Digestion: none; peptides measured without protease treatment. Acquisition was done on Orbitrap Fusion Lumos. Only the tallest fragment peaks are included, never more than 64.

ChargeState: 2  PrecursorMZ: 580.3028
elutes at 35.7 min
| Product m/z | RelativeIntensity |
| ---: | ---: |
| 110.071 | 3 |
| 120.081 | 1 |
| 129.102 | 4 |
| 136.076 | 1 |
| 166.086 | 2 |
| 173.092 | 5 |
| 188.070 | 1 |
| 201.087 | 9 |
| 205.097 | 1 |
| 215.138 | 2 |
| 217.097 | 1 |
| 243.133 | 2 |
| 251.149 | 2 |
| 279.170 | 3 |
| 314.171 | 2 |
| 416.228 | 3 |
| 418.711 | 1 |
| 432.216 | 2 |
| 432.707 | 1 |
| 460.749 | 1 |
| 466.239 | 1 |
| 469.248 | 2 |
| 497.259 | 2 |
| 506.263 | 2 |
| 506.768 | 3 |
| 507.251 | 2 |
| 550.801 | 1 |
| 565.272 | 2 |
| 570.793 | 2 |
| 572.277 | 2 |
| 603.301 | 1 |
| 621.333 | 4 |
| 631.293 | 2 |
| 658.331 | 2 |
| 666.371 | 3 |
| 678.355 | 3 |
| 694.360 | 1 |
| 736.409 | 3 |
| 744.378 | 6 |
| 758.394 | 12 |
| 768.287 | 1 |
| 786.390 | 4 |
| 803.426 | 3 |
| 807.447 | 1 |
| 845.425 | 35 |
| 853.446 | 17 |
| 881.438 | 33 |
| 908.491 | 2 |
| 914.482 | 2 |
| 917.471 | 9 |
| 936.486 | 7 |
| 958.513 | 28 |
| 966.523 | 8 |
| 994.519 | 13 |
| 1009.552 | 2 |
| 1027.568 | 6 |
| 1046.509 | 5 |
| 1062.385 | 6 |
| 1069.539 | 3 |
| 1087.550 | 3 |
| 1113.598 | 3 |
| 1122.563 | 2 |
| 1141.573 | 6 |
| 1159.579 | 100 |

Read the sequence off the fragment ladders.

The neutral mass calculated from the precursor m/z 580.3028 and charge 2+ is 1158.591 Da.

We read the y series from the C-terminus, starting from water plus a proton (19.018):
y1 166.086: +147.068 = F
y2 279.170: +113.084 = L/I
y3 416.228: +137.058 = H
y5 666.371: +250.143 = possibly H + L/I
y6 803.426: +137.055 = H
y7 917.471: +114.045 = N
y8 1046.509: +129.038 = E
Subtracting the last y ion from MH+: 113.09 = L/I

b ions, from the N-terminus, starting at a proton (1.007):
b2 243.133: +242.126 = possibly E + L/I, or K + N
b? 631.293: +388.160 = an unresolved gap
b? 744.378: +113.085 = L/I
b? 881.438: +137.060 = H
b? 994.519: +113.081 = L/I
Going from the last b ion to the whole peptide (MH+ minus water): 147.07 = F

Given the precursor mass, the b ion at 631.293 and the y ion at 666.371 break bonds that are 137.06 apart: H

It matches IENHHLHLF, which is 1158.593 Da by calculation. The steps do not tell L from I, so the letters chosen there are not shown by the ladders.

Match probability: 0.99
What each peak is: {"imm H": 110.071, "imm F": 120.081, "y1+": 166.086, "a2+": 215.138, "b2+": 243.133, "y2+": 279.170, "y3+": 416.228, "b7-H2O++": 432.216, "b7-NH3++": 432.707, "a5+": 603.301, "b5+": 631.293, "y5+": 666.371, "b6+": 744.378, "y6+": 803.426, "a7+": 853.446, "b7+": 881.438, "y7+": 917.471, "a8+": 966.523, "b8+": 994.519, "y8+": 1046.509}